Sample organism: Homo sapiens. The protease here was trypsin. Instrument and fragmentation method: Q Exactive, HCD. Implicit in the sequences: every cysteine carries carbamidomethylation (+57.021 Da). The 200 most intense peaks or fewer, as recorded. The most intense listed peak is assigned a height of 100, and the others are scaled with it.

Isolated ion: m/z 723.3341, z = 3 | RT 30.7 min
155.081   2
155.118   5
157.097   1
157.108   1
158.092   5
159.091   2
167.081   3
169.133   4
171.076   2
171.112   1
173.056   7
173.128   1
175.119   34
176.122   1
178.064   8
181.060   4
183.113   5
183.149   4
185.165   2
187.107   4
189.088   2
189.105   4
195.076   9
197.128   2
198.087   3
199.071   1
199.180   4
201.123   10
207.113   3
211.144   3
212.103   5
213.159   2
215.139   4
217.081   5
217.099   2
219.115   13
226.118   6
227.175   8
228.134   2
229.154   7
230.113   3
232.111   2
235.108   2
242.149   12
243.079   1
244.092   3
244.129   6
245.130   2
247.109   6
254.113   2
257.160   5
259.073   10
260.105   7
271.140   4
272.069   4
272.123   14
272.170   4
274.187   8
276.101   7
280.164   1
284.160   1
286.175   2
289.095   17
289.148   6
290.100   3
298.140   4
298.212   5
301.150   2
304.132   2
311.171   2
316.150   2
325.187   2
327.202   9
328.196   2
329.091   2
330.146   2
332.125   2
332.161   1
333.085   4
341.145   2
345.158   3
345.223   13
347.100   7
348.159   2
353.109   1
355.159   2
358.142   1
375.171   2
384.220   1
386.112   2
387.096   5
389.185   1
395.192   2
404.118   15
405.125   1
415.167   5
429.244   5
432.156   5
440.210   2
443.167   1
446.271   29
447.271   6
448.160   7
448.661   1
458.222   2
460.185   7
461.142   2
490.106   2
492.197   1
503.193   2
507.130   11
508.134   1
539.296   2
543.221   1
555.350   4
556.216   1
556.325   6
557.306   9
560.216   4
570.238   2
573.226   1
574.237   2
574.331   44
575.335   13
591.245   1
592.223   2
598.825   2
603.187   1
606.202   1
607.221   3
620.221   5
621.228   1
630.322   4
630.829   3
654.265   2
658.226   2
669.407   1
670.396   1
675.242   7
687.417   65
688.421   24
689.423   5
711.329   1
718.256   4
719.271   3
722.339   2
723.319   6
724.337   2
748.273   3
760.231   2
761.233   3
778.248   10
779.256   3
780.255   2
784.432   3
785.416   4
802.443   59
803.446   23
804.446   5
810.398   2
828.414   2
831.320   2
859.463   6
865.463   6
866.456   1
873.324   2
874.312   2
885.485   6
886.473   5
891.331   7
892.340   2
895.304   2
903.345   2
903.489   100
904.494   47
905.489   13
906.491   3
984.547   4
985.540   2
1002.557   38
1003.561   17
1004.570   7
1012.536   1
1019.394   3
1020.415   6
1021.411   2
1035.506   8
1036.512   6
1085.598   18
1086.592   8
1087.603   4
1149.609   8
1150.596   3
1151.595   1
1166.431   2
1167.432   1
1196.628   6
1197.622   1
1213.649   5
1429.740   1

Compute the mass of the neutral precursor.
2166.980 Da. Working: subtract the proton mass 1.00728 from the m/z, then multiply by 3.

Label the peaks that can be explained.
y1+ 175.119 | y2+ 274.187 | y3+ 345.223 | y4+ 446.271 | y5+ 574.331 | y6+ 687.417 | y7+ 802.443 | y8+ 903.489 | y9+ 1002.557 | b4+ 503.193 | b6+ 778.248 | b7+ 891.331 | b8+ 1019.394 | b9+ 1166.431 | y1-H2O+ 157.108 | y1-NH3+ 158.092 | y2-NH3+ 257.160 | y3-NH3+ 328.196 | y4-NH3+ 429.244 | y5-H2O+ 556.325 | y5-NH3+ 557.306 | y6-H2O+ 669.407 | y6-NH3+ 670.396 | y7-H2O+ 784.432 | y7-NH3+ 785.416 | y8-H2O+ 885.485 | y8-NH3+ 886.473 | y9-H2O+ 984.547 | y10-CH4SO+ 1085.598 | y11-CH4SO+ 1213.649 | y11-H2O++ 630.322 | b6-H2O+ 760.231 | b7-H2O+ 873.324 | b7-NH3+ 874.312 | a2+ 187.107 | AV internal 171.112 | VT-CO internal 173.128 | VT-H2O internal 183.113 | TD-CO internal 189.088 | TD-H2O internal 199.071 | VT internal 201.123 | QT-H2O internal 212.103 | TD internal 217.081 | M(ox)V-CO internal 219.115 | QT internal 230.113 | VC-CO internal 232.111 | IQ internal 242.149 | QD internal 244.092 | M(ox)V internal 247.109 | VC internal 260.105 | QM(ox) internal 276.101 | CQ internal 289.095 | VTD-H2O internal 298.140 | QTA internal 301.150 | VTD internal 316.150 | M(ox)VT-H2O internal 330.146 | M(ox)VT internal 348.159 | QM(ox)V internal 375.171 | IQM(ox) internal 389.185 | TDIQ internal 458.222 | y1+ M+1 176.122 | CQ internal M+1 290.100 | y4+ M+1 447.271 | y5+ M+1 575.335 | y11-H2O++ M+1 630.829 | y6+ M+1 688.421 | y6+ M+2 689.423 | b6+ M+1 779.256 | b6+ M+2 780.255 | y7+ M+1 803.446 | y7+ M+2 804.446 | b7+ M+1 892.340 | y8+ M+1 904.494 | y8+ M+2 905.489 | y8+ M+3 906.491 | y9+ M+1 1003.561 | y9+ M+2 1004.570 | y10-CH4SO+ M+1 1086.592 | y10-CH4SO+ M+2 1087.603 | b9+ M+1 1167.432

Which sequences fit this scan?
DVCQDCIQM(ox)VTDIQTAVR
Assignment confidence: almost certain
Other candidates: none